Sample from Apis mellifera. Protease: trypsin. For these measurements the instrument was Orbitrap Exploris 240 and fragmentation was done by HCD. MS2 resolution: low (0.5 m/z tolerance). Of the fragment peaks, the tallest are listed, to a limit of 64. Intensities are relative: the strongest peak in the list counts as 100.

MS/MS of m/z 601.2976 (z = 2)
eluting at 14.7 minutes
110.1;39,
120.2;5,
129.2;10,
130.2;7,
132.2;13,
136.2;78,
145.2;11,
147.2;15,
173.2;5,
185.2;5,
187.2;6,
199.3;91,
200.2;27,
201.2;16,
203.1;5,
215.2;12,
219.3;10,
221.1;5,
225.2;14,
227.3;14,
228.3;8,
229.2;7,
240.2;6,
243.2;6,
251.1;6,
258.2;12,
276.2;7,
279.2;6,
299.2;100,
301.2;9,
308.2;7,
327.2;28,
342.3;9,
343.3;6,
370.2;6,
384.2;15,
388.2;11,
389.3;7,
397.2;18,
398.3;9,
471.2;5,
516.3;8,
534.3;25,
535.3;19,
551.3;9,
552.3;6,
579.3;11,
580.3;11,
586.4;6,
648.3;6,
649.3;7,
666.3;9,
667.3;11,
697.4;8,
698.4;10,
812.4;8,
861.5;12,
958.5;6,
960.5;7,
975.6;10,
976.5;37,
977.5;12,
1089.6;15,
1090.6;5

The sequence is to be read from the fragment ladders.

The neutral mass is 1200.581 Da for the 2+ precursor at m/z 601.2976.

y-ion series, C-terminus onward, starting at 19.018 (water plus a proton):
y1 147.2: +128.2 = K/Q
y3 397.2: +250.0 = a gap that fits C + F, or C + M(+15.99), or H + L/I, or S + Y (order open)
y4 534.3: +137.1 = H
y5 697.4: +163.1 = Y
y7 975.6: +278.2 = a gap that fits D + Y, or F + M, or M + M(+15.99) (order open)
Going from the last y ion to the whole peptide (MH+): 226.0 = a gap that fits E + P, or L/I + L/I (order open)

We read the b series from the N-terminus, starting from a proton (1.007):
b2 227.3: +226.3 = a gap that fits E + P, or L/I + L/I (order open)
b3 342.3: +115.0 = D

Given the precursor mass, the b ion at 342.3 and the y ion at 697.4 break bonds that are 162.9 apart: Y

What the steps support is {226.3}DYYH{250.0}(K/Q); they leave the rest open.

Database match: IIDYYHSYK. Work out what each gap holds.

The gap of 226.3 is II, calculated 226.168.
The gap of 250.0 is SY, calculated 250.095.
The peptide's calculated mass is 1200.582 Da.

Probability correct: 99%
Peak labels: 147.2 y1 | 397.2 y3 | 534.3 y4 | 697.4 y5 | 975.6 y7 | 227.3 b2 | 342.3 b3 | 129.2 y1-18 | 516.3 y4-18 | 958.5 y7-17 | 199.3 a2 | 110.1 imm(H) | 136.2 imm(Y)